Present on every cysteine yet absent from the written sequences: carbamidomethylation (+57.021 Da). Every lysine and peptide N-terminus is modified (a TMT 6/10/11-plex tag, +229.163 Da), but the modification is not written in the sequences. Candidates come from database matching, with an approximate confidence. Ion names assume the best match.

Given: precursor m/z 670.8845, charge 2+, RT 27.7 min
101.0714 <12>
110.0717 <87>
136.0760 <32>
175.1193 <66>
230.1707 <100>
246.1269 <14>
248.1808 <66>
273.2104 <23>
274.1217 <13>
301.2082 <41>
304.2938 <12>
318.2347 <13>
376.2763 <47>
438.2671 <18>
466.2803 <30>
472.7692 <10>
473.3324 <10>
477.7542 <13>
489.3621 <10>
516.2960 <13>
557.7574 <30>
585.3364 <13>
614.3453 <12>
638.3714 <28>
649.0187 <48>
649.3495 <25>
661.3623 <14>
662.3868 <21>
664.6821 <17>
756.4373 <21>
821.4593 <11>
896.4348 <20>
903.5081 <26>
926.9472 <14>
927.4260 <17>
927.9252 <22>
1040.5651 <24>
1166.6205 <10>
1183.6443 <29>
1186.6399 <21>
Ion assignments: 110.0717 (imm(H)); 175.1193 (y1); 230.1707 (whole tag); 273.2104 (a1); 301.2082 (b1); 438.2671 (b2); 477.7542 (b7 2+); 585.3364 (b3); 756.4373 (y7); 903.5081 (y8); 1040.5651 (y9)
Top hit: AHFSPANIVR - firm
Chemical formula: C58[13C]4H98N17[15N]O15; Theoretical neutral mass: 1339.7564 Da; Bonds covered: 5 of 9; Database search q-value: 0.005; Taxon: Rattus norvegicus; Precursor neutral mass: 1339.754 Da; Stretches of unproven order: S4-N7, I8-V9

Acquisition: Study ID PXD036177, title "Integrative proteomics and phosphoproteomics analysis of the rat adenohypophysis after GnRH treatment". The sample was taken from Rattus norvegicus. Sample conditions: material: adenohypophysis; multiplexed conditions: negative control and GnRH (gonadorelin) treated. Enzyme used for proteolysis: trypsin. MS2 spectra: HCD, acquired on Q Exactive HF.